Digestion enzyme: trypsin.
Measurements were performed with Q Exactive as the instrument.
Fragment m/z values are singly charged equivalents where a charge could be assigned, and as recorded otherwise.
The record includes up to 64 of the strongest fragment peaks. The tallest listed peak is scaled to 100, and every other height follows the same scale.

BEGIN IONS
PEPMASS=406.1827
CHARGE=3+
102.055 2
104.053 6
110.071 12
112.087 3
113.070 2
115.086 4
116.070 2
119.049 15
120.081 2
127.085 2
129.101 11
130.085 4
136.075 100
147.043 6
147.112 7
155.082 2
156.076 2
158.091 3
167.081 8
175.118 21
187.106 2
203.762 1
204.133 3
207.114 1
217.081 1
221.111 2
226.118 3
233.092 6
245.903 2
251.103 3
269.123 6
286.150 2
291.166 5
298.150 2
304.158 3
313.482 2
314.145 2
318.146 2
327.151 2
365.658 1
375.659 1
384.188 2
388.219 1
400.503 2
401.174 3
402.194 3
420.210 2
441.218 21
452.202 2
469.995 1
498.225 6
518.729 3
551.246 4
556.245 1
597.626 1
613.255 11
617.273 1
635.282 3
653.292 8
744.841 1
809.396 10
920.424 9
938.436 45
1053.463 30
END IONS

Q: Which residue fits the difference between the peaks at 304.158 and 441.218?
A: The residue matching the gap of 137.060 is histidine (H), residue mass 137.059.

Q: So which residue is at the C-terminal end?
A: Arginine, R.

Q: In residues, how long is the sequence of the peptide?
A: 9 residues long.

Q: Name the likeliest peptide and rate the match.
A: YDERPDHER (confidence 0.99)

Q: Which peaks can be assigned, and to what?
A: 136.08 -> imm(Y), 938.44 -> y7, 1053.46 -> y8, 441.22 -> y3, 175.12 -> y1, 110.07 -> imm(H), 809.40 -> y6, 920.42 -> y7-H2O, 653.29 -> y5, 498.23 -> internal DERP, 401.17 -> internal DER, 158.09 -> y1-NH3, 251.10 -> a2, 304.16 -> y2, 112.09 -> imm(R-NH3), 635.28 -> y5-H2O, 327.15 -> y5++, 313.48 -> y7+++, 400.50 -> precursor-NH3+++, 286.15 -> y2-H2O, 318.15 -> y5-H2O++, 102.06 -> imm(E), 221.11 -> y3++, 556.25 -> y4